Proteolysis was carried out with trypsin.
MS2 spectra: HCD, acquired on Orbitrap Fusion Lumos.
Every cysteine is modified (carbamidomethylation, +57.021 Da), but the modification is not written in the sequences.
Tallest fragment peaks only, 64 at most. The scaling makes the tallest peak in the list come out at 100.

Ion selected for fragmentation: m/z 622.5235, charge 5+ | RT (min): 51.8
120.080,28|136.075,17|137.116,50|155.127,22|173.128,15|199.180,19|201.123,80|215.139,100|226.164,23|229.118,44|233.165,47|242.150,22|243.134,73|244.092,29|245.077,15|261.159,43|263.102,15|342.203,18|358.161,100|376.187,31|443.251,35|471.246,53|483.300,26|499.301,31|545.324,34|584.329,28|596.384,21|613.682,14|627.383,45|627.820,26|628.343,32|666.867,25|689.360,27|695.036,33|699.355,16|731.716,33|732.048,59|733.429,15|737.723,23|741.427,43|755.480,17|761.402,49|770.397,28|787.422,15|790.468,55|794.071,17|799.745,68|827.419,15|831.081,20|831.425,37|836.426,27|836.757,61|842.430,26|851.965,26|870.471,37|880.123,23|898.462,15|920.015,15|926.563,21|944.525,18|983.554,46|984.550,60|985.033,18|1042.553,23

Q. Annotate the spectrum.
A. 155.127 [y1]; 226.164 [y2]; 483.300 [y5]; 596.384 [y6]; 790.468 [y8]; 926.563 [y9]; 545.324 [y10++]; 666.867 [y12++]; 851.965 [y15++]; 920.015 [y16++]; 613.682 [y16+++]; 984.550 [y17++]; 695.036 [y18+++]; 737.723 [y19+++]; 761.402 [y20+++]; 799.745 [y21+++]; 842.430 [y22+++]; 880.123 [y23+++]; 243.134 [b2]; 358.161 [b3]; 471.246 [b4]; 584.329 [b5]; 827.419 [b7]; 898.462 [b8]; 137.116 [y1-H2O]; 215.139 [a2]; 443.251 [a4]; 173.128 [int. LS-CO]; 201.123 [int. LS]; 229.118 [int. DL]; 242.150 [int. LQ]; 244.092 [int. QD]; 245.077 [int. ED]; 342.203 [int. DLL]; 136.075 [immonium Y]

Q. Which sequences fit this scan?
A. LEDLLQDAQDEK[+8.0142]EQLNEYK[+8.0142]GHLSGLAK[+8.0142]
Reliability: 0.99

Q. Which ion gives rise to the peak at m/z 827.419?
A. The peak at m/z 827.419 is assigned to b7, which represents the first 7 residues (LEDLLQD), charge 1+.

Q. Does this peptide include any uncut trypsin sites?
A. No missed cleavages.